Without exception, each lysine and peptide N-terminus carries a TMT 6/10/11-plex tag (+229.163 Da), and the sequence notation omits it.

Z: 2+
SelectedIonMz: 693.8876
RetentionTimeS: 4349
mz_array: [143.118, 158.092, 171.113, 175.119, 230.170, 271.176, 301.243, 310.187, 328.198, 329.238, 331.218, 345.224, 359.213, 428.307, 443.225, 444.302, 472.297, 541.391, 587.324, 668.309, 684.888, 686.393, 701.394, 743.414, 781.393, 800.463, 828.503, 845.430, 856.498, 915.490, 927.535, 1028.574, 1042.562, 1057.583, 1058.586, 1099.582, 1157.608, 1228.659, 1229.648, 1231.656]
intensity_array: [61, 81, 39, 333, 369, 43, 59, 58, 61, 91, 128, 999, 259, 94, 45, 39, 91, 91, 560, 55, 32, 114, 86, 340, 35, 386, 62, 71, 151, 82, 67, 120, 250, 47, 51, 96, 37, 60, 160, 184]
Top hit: ELDVGLADGIR
Match confidence: fairly high
Next best: none found
Calculated mass: 1385.7717 Da
Cleavages seen: 10 of 10
Species: Drosophila melanogaster
Measured neutral mass: 1385.761 Da
Order taken from the database: none
Fragment annotation: {"143.118": "internal GL-CO", "158.092": "y1-NH3", "171.113": "internal GL", "175.119": "y1", "230.170": "whole tag", "271.176": "y2-NH3", "328.198": "y3-NH3", "331.218": "a1", "345.224": "y3", "359.213": "b1", "443.225": "y4-NH3", "444.302": "a2", "472.297": "b2", "587.324": "b3", "684.888": "precursor-H2O 2+", "686.393": "b4", "701.394": "y7", "743.414": "b5", "800.463": "y8", "828.503": "a6", "856.498": "b6", "915.490": "y9", "927.535": "b7", "1028.574": "y10", "1042.562": "b8", "1099.582": "b9"}

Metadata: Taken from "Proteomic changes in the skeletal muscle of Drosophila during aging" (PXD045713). This one is from Drosophila melanogaster. Conditions of this sample: run type: fraction series; strain: w1118; material: thorax (skeletal muscle), male; mixed conditions: age 1 week and 8 weeks; fraction: 8. Digested with trypsin. Instrument: Orbitrap Fusion, HCD.